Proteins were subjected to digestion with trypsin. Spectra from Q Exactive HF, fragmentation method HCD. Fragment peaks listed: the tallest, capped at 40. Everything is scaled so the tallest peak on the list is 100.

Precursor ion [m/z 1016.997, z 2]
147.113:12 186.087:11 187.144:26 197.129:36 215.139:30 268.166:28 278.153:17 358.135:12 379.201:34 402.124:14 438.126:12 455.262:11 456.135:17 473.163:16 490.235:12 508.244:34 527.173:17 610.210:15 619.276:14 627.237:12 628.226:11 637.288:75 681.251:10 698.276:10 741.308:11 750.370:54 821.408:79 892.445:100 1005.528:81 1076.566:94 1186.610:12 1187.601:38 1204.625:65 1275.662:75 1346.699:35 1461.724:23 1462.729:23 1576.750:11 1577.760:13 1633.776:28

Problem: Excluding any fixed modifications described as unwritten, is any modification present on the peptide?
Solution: No, there is none to report.

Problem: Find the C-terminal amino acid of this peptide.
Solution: Lysine, symbol K.

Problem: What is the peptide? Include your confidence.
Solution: ITANGDDAAQALAAIEETMK
Certainty: high, 99%

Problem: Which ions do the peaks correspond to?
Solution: 147.113 -> y1 | 278.153 -> y2 | 379.201 -> y3 | 508.244 -> y4 | 637.288 -> y5 | 750.370 -> y6 | 821.408 -> y7 | 892.445 -> y8 | 1005.528 -> y9 | 1076.566 -> y10 | 1204.625 -> y11 | 1275.662 -> y12 | 1346.699 -> y13 | 1461.724 -> y14 | 1576.750 -> y15 | 1633.776 -> y16 | 215.139 -> b2 | 490.235 -> y4-H2O | 619.276 -> y5-H2O | 1186.610 -> y11-H2O | 1187.601 -> y11-NH3 | 197.129 -> b2-H2O | 268.166 -> b3-H2O | 741.308 -> b8-NH3 | 187.144 -> a2 | 186.087 -> AN internal | 358.135 -> ANGD internal | 402.124 -> NGDD internal | 1462.729 -> y14 13C | 1577.760 -> y15 13C

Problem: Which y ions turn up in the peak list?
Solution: y1, y2, y3, y4, y5, y6, y7, y8, y9, y10, y11, y12, y13, y14, y15 and y16.